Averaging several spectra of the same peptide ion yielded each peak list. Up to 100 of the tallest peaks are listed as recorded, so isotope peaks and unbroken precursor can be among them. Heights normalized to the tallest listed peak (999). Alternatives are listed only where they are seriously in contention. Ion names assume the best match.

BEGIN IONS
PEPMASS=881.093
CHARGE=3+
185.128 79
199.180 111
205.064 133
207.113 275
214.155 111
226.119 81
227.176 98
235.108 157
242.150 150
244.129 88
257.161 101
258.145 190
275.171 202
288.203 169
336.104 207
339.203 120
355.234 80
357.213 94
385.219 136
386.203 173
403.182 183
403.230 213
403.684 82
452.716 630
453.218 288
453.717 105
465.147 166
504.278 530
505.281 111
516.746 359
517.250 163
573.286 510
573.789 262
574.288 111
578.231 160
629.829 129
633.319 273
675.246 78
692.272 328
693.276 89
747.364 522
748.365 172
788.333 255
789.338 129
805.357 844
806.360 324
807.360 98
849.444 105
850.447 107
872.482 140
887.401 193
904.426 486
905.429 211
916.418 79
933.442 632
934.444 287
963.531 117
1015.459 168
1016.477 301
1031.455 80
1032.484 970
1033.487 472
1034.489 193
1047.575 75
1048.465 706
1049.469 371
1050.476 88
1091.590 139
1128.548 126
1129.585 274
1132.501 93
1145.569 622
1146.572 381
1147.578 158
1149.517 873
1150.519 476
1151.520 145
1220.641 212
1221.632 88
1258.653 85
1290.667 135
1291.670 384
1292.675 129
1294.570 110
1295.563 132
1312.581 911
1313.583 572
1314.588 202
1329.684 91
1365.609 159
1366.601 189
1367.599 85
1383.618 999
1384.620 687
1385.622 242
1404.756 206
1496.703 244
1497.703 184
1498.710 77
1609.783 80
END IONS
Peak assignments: 275.171 is y2 +QK; 403.230 is y3 +Q; 504.278 is y4 +T; 633.319 is y5 +E; 747.364 is y6 +N; 933.442 is y7 +W; 1048.465 is y8 +D; 1149.517 is y9 +T; 1312.581 is y10 +Y; 1383.618 is y11 +A; 1496.703 is y12 +I; 1609.783 is y13 +L; 205.064 is b2 +M(+15.99)G; 336.104 is b3 +M; 465.147 is b4 +E; 578.231 is b5 +L; 692.272 is b6 +N; 805.357 is b7 +L; 904.426 is b8 +V; 1032.484 is b9 +Q; 1145.569 is b10 +L; 1258.653 is b11 +I; 1329.684 is b12 +A; 257.161 is y2-H2O; 258.145 is y2-NH3; 385.219 is y3-H2O; 386.203 is y3-NH3; 244.129 is y4-NH3^2; 916.418 is y7-NH3; 1294.570 is y10-H2O; 1295.563 is y10-NH3; 1365.609 is y11-H2O; 1366.601 is y11-NH3; 675.246 is b6-NH3; 788.333 is b7-NH3; 887.401 is b8-NH3; 1015.459 is b9-NH3; 1128.548 is b10-NH3; 185.128 is internal IA; 199.180 is internal LI-CO; 207.113 is internal AY-CO; 214.155 is internal QL-CO; 227.176 is internal LI; 235.108 is internal AY; 242.150 is internal QL; 355.234 is internal QLI; 505.281 is y4+i; 693.276 is b6+i; 748.365 is y6+i; 789.338 is b7-NH3+i; 806.360 is b7+i; 807.360 is b7+2i; 905.429 is b8+i; 934.444 is y7+i; 1033.487 is b9+i; 1034.489 is b9+2i; 1049.469 is y8+i; 1050.476 is y8+2i; 1146.572 is b10+i; 1147.578 is b10+2i; 1150.519 is y9+i; 1151.520 is y9+2i; 1313.583 is y10+i; 1314.588 is y10+2i; 1367.599 is y11-NH3+i; 1384.620 is y11+i; 1385.622 is y11+2i; 1497.703 is y12+i; 1498.710 is y12+2i
Hits:
#1 M(+15.99)GMELNLVQLIAYTDWNETQQK (leaning)
#2 MGM(+15.99)ELNLVQLIAYTDWNETQQK (doubtful)
The fragments leave the site open.

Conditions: Source organism: Escherichia coli. MS2 fragmentation method: HCD.